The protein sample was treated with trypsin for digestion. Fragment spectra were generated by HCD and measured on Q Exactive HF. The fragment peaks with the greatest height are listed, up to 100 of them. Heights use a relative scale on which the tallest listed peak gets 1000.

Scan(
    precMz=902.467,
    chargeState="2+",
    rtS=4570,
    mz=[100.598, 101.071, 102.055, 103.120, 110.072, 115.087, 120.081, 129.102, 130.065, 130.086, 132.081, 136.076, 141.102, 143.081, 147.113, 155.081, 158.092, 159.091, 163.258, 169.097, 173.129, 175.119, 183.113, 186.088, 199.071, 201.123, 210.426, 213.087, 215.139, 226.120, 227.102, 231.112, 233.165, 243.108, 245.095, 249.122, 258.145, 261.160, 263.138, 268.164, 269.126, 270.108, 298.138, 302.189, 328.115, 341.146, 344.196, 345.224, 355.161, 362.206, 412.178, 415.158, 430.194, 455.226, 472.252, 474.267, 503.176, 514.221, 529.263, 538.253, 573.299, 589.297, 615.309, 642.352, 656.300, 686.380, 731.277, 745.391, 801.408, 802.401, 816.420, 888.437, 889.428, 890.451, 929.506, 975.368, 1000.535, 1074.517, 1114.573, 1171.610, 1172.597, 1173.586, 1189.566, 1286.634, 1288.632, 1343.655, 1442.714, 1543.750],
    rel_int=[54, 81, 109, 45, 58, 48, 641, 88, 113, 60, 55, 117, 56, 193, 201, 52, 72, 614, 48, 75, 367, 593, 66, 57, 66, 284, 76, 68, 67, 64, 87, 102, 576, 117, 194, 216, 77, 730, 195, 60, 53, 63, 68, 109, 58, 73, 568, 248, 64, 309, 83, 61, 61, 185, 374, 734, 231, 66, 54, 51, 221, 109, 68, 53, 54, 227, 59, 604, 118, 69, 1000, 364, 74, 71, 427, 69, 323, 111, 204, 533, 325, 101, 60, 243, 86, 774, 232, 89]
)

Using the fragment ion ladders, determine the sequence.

Precursor record: m/z 902.467 | charge 2+ | neutral mass 1802.919 Da.

From a start of water plus a proton (19.018), the y ions read from the C-terminal end:
y1 175.119: +156.101 = R
y3 345.224: +170.105 = a gap that could be A + V, or G + L/I
y4 474.267: +129.043 = E
y5 589.297: +115.030 = D
y? 745.391: +156.094 = a gap that could be R, or G + V
y? 816.420: +71.029 = A
y? 929.506: +113.086 = L/I
y? 1000.535: +71.029 = A
y? 1114.573: +114.038 = N
y? 1171.610: +57.037 = G
y? 1286.634: +115.024 = D
y? 1343.655: +57.021 = G
y? 1442.714: +99.059 = V
y? 1543.750: +101.036 = T
Last y ion to MH+: 260.18 = an unread stretch

Beginning at a proton (1.007), read the b ions from the N-terminus:
b2 261.160: +260.153 = a gap that could be F + L/I
b3 362.206: +101.046 = T

Result: [260.153 Da]TVGDGNALA[156.094 Da]DE[170.105 Da]R, incomplete where a mass is shown. L = Leu or Ile.

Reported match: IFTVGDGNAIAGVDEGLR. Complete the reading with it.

The gap of 260.153 is IF, calculated 260.152.
The gap of 156.094 is GV, calculated 156.090.
The gap of 170.105 is GL, calculated 170.106.
Calculated mass 1802.916 Da; observed 1802.919 Da.

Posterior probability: 99%
Identified fragments:
* 102.055 = E immonium
* 120.081 = F immonium
* 158.092 = y1-NH3
* 173.129 = TV-CO internal
* 175.119 = y1
* 183.113 = TV-H2O internal
* 186.088 = NA internal
* 201.123 = TV internal
* 231.112 = FT-H2O internal
* 233.165 = a2
* 243.108 = GNA internal
* 249.122 = FT internal
* 258.145 = TVG internal
* 261.160 = b2
* 344.196 = b3-H2O
* 345.224 = y3
* 362.206 = b3
* 474.267 = y4
* 589.297 = y5
* 615.309 = b6-H2O
* 745.391 = y7
* 816.420 = y8
* 929.506 = y9
* 1000.535 = y10
* 1114.573 = y11
* 1171.610 = y12
* 1286.634 = y13
* 1343.655 = y14
* 1442.714 = y15
* 1543.750 = y16